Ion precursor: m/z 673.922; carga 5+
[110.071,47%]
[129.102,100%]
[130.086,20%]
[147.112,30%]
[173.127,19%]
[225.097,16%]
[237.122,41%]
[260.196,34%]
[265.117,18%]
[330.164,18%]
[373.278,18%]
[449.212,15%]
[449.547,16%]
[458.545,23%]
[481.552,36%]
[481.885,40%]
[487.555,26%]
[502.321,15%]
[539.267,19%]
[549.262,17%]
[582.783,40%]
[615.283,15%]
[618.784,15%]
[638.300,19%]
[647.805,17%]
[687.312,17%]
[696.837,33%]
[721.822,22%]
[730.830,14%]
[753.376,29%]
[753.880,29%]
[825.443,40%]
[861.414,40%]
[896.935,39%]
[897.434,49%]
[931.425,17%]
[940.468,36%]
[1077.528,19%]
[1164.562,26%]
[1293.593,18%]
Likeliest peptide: KTYAM(+15.99)VSSHSAGHSLASELVESHDGHEEIIK 0.99
Calculated monoisotopic mass: 3364.5994 Da | Share of listed intensity explained: 83% | Bond coverage: 16 of 30 | Protein: Tuftelin (TUFT1, Q9NNX1) | Precursor neutral mass: 3364.574 Da | Residues whose order the peaks leave open: K1-G12, S17-E18, G25-E27
Matched peaks: y(1)-H2O = 129.102, y(16)^2 isotope = 897.434, H immonium = 110.071, int. TY-CO = 237.122, y(15)^2 = 861.414, y(7) = 825.443, y(10)^2 = 582.783, y(16)^2 = 896.935, y(8) = 940.468, y(2) = 260.196, y(12)^2 = 696.837, y(1) = 147.112, y(13)^2 isotope = 753.880, y(13)^2 = 753.376, b(14)^3 = 487.555, y(10) = 1164.562, b(13)^3 = 458.545, b(14)-H2O^2 = 721.822, y(1)-NH3 = 130.086, y(9) = 1077.528, y(9)^2 = 539.267, y(11)-H2O^2 = 638.300, y(3) = 373.278, int. SEL = 330.164, y(11) = 1293.593, int. TY = 265.117, b(13)^2 = 687.312, int. SH = 225.097, b(12)^2 = 618.784, y(4) = 502.321, b(14)^2 = 730.830

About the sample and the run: Material from Homo sapiens was analysed. Enzymatic digestion was performed using trypsin. How were the ions fragmented? By HCD.